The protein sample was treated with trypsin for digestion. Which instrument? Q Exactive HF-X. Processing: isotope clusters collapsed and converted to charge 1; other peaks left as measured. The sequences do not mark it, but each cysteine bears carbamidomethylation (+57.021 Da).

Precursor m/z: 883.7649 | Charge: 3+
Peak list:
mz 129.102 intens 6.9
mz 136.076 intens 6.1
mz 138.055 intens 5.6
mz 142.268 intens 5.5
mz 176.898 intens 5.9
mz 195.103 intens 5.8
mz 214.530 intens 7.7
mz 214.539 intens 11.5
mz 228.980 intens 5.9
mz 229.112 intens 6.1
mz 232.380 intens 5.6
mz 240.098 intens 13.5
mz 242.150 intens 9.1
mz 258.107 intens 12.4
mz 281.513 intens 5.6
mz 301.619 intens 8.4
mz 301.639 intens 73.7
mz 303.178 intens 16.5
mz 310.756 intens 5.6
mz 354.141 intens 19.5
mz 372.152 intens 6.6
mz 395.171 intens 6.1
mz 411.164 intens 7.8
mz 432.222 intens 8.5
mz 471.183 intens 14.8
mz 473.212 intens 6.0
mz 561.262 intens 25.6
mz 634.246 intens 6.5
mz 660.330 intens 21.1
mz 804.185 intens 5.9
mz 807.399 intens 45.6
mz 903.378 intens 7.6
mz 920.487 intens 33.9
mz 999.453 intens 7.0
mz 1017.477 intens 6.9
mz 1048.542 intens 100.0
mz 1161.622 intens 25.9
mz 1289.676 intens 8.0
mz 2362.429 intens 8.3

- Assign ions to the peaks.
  {"303.178": "y2", "432.222": "y3", "561.262": "y4", "660.330": "y5", "807.399": "y6", "920.487": "y7", "1048.542": "y9", "1161.622": "y10", "1289.676": "y11", "258.107": "b2", "372.152": "b3", "634.246": "b5", "903.378": "b8", "240.098": "b2-H2O", "354.141": "b3-H2O", "999.453": "b9-NH3", "242.150": "internal QL"}

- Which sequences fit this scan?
  - EQNFDPATITNEQLGALFVEEQR: 99%

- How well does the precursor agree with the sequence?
  The m/z should be 883.7646 in theory, so the error is +0.4 ppm.

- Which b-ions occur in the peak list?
  b2, b3, b5 and b8.